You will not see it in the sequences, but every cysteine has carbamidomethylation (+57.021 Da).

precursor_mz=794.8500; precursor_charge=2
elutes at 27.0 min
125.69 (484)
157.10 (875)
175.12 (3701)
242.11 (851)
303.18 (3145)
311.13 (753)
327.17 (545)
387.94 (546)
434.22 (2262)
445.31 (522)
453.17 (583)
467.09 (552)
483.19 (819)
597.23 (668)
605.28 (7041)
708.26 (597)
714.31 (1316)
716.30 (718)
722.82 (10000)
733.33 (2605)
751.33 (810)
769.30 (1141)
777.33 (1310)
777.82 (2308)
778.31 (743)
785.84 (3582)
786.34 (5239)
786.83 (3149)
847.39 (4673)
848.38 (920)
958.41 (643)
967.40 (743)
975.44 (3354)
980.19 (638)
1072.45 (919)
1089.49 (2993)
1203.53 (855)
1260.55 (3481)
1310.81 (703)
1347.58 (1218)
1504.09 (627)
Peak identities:
ion	m/z
y1	175.12
b3	242.11
y2	303.18
b4-H2O	311.13
y3	434.22
b6-NH3	483.19
b7-NH3	597.23
y5	605.28
y13-NH3^2+	714.31
y13^2+	722.82
y6	733.33
y14^2+	751.33
p-H2O^2+	785.84
p-NH3^2+	786.34
y7	847.39
y8-NH3	958.41
b10-NH3	967.40
y8	975.44
y9-NH3	1072.45
y9	1089.49
y10	1203.53
y11	1260.55
y12	1347.58
Proposed peptide: SGPSGNNQNQGNMQR
Certainty: 0.99
Modified residues: none
Formula: C59H97N25O25S
Explained intensity: 78%
Cleavages seen: 13 of 14
Source protein: TAR DNA-binding protein 43 (TARDBP, Q13148)
Protein positions: 347-361
Neutral mass: 1587.685 Da
Residues the ladder does not order: G11-N12

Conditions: Species of origin: Homo sapiens. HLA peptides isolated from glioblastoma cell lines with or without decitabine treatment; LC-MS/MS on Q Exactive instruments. The sample: material: glioblastoma cell line cells. Ions fragmented via HCD.